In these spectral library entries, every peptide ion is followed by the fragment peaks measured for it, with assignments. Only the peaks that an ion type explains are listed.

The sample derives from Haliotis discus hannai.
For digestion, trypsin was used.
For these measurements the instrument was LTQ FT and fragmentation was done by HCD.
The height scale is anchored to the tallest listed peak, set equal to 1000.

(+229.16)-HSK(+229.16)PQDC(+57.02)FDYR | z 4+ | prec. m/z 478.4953
• 120.081,106 immonium F
• 136.076,119 immonium Y
• 158.092,82 y1-NH3
• 175.119,369 y1
• 230.170,1000 whole tag
• 338.182,590 y2
• 367.229,133 b1
• 406.263,449 b3^2
• 453.209,100 y3
• 576.334,83 b6^2
• 760.306,81 y5
Estimated confidence: 0.99